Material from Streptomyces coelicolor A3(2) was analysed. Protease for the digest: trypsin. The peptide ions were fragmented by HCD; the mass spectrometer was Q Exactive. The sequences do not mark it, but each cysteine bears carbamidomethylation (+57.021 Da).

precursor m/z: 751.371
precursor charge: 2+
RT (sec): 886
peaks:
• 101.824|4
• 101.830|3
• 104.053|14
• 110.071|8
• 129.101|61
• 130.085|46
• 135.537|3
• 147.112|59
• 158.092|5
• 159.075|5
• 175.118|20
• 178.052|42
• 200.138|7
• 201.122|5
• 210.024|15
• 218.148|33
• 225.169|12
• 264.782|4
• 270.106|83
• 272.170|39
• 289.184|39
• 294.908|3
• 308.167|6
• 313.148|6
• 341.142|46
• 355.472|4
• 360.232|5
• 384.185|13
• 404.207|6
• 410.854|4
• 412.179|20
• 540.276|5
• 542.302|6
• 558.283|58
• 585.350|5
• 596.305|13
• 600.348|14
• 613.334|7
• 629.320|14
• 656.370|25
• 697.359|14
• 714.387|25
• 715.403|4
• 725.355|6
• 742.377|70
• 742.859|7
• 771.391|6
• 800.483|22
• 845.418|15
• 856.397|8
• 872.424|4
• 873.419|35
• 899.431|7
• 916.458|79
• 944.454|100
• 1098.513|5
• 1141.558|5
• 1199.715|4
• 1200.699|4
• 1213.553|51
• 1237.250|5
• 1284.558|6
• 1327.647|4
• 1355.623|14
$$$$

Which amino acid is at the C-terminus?
Residue: lysine (K).

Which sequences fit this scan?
{"RLTGNAEMAPGDAAK": "near certain, 99%"}

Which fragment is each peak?
104.053 [Imm-M] | 129.101 [y1-H2O] | 130.085 [y1-NH3] | 147.112 [y1] | 159.075 [internal TG] | 200.138 [y2-H2O] | 201.122 [y2-NH3] | 218.148 [y2] | 270.106 [internal PGD] | 289.184 [y3] | 341.142 [internal APGD] | 404.207 [y4] | 412.179 [internal PGDAA] | 540.276 [y6-H2O] | 542.302 [b5] | 558.283 [y6] | 596.305 [b6-NH3] | 613.334 [b6] | 629.320 [y7] | 714.387 [a7] | 725.355 [b7-NH3] | 742.377 [b7] | 742.859 [precursor-NH3^2] | 845.418 [a8] | 856.397 [b8-NH3] | 873.419 [b8] | 916.458 [a9] | 944.454 [b9] | 1213.553 [b12] | 1355.623 [b14]

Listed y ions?
y1, y2, y3, y4, y6 and y7.

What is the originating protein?
Large ribosomal subunit protein bL35 (rpmI, O88059), residues 43 to 57.